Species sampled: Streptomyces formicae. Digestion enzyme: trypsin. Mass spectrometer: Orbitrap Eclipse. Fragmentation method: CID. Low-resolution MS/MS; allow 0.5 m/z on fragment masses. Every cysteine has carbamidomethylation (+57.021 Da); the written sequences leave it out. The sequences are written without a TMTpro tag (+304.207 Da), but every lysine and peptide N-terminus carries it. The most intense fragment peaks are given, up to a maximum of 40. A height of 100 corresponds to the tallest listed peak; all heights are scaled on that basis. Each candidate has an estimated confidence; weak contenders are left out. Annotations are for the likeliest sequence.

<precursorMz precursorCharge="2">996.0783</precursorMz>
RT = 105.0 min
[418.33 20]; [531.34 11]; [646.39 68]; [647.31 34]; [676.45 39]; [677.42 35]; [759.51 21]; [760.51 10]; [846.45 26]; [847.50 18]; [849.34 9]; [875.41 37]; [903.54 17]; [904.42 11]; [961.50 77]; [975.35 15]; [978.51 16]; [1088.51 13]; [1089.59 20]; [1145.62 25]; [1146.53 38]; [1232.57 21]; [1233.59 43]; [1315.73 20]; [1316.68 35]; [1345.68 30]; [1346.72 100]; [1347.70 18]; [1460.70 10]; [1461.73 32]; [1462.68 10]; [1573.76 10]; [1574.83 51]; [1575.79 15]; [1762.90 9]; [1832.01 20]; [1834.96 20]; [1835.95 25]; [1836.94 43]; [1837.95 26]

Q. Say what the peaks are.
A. 676.45 = y6; 1088.51 = y10; 1145.62 = y11; 1232.57 = y12; 1345.68 = y13; 1460.70 = y14; 1573.76 = y15; 418.33 = b1; 531.34 = b2; 646.39 = b3; 759.51 = b4; 846.45 = b5; 903.54 = b6; 1315.73 = b10; 647.31 = b3 M+1; 760.51 = b4 M+1; 847.50 = b5 M+1

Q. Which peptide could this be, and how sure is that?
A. {"LLDLSGPSLDFVALAR": "99%"}